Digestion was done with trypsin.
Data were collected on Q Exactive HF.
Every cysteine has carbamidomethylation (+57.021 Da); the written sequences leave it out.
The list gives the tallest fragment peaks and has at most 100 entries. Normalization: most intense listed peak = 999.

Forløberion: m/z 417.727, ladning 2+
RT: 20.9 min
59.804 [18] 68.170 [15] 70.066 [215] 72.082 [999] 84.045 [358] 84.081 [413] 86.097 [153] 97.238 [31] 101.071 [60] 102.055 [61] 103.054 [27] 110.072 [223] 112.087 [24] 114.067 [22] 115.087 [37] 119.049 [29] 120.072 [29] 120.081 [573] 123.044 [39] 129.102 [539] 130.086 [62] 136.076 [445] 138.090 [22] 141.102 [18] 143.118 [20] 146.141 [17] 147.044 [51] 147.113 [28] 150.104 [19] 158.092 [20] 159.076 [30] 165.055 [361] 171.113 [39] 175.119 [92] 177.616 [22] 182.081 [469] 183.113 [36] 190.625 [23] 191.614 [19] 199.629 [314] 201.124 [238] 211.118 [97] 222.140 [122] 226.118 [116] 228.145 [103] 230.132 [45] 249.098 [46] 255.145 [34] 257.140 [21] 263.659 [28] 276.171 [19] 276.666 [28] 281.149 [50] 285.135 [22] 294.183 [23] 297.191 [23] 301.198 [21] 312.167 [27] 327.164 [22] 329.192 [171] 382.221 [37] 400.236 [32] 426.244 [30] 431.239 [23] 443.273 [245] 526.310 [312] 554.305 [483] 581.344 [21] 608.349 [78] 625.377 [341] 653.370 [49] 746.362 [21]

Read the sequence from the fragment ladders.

Precursor neutral mass is 833.439 Da (m/z 417.727, charge state 2+).

b series, N-terminal end first, starting from the mass of a proton (1.007):
b2 228.145: +227.138 = a gap that could be A + R, or L/I + N, or Q + V
b3 329.192: +101.047 = T
b4 426.244: +97.052 = P
b5 554.305: +128.061 = Q
b6 653.370: +99.065 = V
Delta (MH+ - H2O - last b): 163.07 = Y

Reading, N- to C-terminus: [227.138]TPQVY (unresolved stretches are given as masses).

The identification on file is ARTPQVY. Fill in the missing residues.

Gap 227.138 -> AR (227.138)
The peptide's calculated mass is 833.440 Da.

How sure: 95%
Peak identities:
- 182.08: y1
- 281.15: y2
- 228.15: b2
- 329.19: b3
- 426.24: b4
- 554.31: b5
- 653.37: b6
- 211.12: b2-NH3
- 312.17: b3-NH3
- 301.20: a3
- 526.31: a5
- 625.38: a6
- 327.16: internal TPQ
- 70.07: immonium P
- 72.08: immonium V
- 84.05: immonium Q-NH3
- 101.07: immonium Q
- 112.09: immonium R-NH3
- 136.08: immonium Y